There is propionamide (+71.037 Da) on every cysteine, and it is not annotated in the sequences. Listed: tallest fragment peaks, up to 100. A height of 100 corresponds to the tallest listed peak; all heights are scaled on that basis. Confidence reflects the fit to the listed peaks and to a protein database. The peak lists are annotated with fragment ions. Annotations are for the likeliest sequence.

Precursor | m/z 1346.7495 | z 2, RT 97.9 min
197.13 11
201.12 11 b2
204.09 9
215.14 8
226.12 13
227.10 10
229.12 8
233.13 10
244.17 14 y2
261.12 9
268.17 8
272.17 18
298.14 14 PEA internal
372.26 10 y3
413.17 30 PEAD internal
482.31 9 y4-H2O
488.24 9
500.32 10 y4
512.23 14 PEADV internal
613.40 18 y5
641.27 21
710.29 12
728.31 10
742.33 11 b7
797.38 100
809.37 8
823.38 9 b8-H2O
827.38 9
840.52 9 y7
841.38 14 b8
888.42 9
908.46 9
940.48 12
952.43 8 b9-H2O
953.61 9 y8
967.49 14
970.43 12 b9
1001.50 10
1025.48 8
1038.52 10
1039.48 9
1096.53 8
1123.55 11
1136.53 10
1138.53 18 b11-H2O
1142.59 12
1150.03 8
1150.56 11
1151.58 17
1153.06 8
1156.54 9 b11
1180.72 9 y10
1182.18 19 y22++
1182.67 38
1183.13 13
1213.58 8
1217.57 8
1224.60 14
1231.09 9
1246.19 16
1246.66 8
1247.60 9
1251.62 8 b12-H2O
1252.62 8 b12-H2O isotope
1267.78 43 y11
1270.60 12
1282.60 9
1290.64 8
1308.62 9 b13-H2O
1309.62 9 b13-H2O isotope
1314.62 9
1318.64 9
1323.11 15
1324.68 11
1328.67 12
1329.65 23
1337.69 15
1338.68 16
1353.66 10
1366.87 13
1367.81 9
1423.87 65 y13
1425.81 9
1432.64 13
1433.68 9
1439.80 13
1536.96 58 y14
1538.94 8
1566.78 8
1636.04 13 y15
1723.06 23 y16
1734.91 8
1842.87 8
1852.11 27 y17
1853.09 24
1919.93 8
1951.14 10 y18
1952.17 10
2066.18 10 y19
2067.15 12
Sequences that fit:
1. ISEPEADVESVLGVSNLLQVLQKPK | 99%
Elemental formula: C119H202N30O40
Share of listed intensity explained: 38%
Bond coverage: 17 of 24
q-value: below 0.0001
Protein match: E3 ubiquitin-protein ligase listerin (LTN1, O94822)
Location: 502-526
Protein's organism: Homo sapiens
Neutral mass: 2691.484 Da
Order taken from the database: I1-S2, P4-A6, G13-V14, N16-L17, Q19-V20, P24-K25

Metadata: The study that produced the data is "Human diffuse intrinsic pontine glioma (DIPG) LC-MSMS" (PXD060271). Organism(s): Homo sapiens. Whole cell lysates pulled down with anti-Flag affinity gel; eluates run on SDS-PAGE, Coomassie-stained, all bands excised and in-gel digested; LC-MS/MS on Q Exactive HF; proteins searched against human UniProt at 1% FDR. The peptides result from digestion with trypsin. Precursors were fragmented using HCD; instrument: Q Exactive HF.